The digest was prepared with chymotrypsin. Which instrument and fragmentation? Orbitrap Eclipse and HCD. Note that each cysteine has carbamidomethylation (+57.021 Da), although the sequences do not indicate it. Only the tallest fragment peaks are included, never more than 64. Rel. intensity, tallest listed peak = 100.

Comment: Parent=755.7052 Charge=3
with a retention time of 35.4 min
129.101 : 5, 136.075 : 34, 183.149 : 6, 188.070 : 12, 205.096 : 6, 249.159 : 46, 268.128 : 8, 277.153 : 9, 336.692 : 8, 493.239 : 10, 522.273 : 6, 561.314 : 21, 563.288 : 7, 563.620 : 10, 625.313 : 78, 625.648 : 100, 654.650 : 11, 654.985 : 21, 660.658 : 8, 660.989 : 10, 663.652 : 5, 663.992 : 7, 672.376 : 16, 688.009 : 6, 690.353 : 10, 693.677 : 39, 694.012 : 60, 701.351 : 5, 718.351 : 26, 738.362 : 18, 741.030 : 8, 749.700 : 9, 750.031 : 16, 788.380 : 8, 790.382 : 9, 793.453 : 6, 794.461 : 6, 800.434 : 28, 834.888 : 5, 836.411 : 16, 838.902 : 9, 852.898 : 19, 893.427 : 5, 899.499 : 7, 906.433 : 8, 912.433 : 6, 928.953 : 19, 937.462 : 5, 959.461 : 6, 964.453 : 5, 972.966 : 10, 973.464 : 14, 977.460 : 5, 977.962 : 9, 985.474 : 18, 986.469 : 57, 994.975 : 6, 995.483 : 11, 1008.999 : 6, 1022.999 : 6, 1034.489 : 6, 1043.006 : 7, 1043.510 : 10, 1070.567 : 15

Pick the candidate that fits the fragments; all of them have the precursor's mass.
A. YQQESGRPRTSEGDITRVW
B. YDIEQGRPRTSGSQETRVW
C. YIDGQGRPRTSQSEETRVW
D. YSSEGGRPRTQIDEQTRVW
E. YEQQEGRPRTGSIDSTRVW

YIDGQGRPRTSQSEETRVW, choice C.

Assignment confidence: 99%
Interpreted peaks:
625.648	y16+++ iso1
625.313	y16+++
986.469	y17-NH3++
249.159	a2
136.075	immonium Y
561.314	y4
928.953	y16-NH3++
852.898	b15++
738.362	y12++
836.411	y14-NH3++
750.031	precursor-NH3+++
973.464	b17-NH3++ iso1
995.483	y17++ iso1
1043.510	y18-NH3++ iso1
690.353	y5
972.966	b17-NH3++
749.700	precursor-H2O+++
277.153	b2
790.382	b7
788.380	b14++
906.433	y7
1043.006	y18-NH3++
663.992	y17+++ iso1
205.096	y1
1034.489	y8
994.975	y17++
522.273	b9++
937.462	y16++
701.351	y18+++
663.652	y17+++